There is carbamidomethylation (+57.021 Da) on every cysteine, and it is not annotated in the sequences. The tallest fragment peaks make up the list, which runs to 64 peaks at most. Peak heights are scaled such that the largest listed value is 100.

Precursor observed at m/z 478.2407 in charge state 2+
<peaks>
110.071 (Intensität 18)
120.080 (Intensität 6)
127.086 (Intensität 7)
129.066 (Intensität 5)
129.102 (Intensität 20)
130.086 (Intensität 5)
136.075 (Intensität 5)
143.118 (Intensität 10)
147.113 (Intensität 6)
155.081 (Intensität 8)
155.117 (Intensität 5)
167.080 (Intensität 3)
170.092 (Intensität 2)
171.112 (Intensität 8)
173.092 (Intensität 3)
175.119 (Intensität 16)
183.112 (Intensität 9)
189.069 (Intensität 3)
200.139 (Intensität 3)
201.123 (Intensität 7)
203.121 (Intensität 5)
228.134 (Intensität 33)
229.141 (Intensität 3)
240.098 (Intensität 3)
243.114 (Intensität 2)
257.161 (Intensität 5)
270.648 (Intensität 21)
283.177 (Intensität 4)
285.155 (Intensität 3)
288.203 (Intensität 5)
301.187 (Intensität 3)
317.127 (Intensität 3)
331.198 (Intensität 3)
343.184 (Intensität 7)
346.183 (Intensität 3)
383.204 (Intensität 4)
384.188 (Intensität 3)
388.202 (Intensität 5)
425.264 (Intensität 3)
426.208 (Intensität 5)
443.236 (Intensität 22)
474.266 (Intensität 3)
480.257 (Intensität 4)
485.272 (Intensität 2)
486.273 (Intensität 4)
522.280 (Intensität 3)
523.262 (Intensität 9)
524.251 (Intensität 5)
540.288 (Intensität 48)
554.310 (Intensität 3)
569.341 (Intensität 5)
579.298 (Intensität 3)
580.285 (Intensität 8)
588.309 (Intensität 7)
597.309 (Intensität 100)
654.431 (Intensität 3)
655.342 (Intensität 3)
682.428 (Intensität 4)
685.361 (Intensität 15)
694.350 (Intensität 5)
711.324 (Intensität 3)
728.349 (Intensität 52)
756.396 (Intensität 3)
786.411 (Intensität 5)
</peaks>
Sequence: AGVMGPPGNR (secure)
PTMs: none
Source protein: Collagen alpha-2(I) chain (Col1a2, Q01149)
Residues: 420-429
Neutral mass: 954.467 Da
Order not fixed by the main ion series: A1-G2, G8-N9
Fragment annotation:
  175.12 y1
  346.18 y3
  443.24 y4
  540.29 y5
  270.65 y5++
  597.31 y6
  728.35 y7
  129.07 b2
  228.13 b3
  426.21 y4-NH3
  523.26 y5-NH3
  580.29 y6-NH3
  711.32 y7-NH3
  200.14 a3
  127.09 internal GP-CO
  155.08 internal GP
  189.07 internal MG

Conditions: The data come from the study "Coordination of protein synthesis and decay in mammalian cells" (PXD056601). The sample is from Mus musculus. Enzyme used for proteolysis: trypsin. Note that the data were acquired on Orbitrap Exploris 480 with HCD fragmentation.